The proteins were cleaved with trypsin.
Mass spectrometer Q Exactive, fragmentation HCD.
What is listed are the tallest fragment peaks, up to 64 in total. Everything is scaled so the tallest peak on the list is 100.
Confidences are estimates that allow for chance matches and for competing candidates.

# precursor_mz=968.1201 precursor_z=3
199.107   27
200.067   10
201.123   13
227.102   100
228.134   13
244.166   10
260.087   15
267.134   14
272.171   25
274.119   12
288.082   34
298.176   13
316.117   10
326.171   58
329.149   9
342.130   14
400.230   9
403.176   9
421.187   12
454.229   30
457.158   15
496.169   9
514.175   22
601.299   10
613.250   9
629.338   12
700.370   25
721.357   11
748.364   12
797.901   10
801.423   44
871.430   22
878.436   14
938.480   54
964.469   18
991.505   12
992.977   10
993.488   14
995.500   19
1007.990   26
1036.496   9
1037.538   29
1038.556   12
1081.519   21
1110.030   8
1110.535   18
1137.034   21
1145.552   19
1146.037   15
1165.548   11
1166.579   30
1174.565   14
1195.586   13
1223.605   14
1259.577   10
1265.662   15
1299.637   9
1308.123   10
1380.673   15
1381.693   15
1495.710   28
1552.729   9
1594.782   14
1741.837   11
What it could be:
- (+57.02)-DDPEVQFSWFVDDVEVHTAQTQPR | 55%
- DD(+57.02)PEVQFSWFVDDVEVHTAQTQPR | 10%
- D(+57.02)DPEVQFSWFVDDVEVHTAQTQPR | 10%
- none of these | 25%
Localization is not certain.
Neutral mass: 2901.338 Da
Matched peaks, taking the likeliest candidate: y2 at 272.171, y3 at 400.230, y5 at 629.338, y6 at 700.370, y7 at 801.423, y8 at 938.480, y9 at 1037.538, y10 at 1166.579, y11 at 1265.662, y12 at 1380.673, y13 at 1495.710, y13^2 at 748.364, y14 at 1594.782, y14^2 at 797.901, y15 at 1741.837, y15^2 at 871.430, y16^2 at 964.469, y17^2 at 1007.990, y18^2 at 1081.519, y19^2 at 1145.552, y22^2 at 1308.123, b2 at 288.082, b4 at 514.175, b5 at 613.250, y19-17^2 at 1137.034, y22-17^2 at 1299.637, b4-18 at 496.169, a2 at 260.087, internal PE-28 at 199.107, internal PE at 227.102, internal VQ at 228.134, internal SW at 274.119, internal PEV at 326.171, internal DPE at 342.130, internal FSW-18 at 403.176, internal FSW at 421.187, internal PEVQ at 454.229, internal PEVQF at 601.299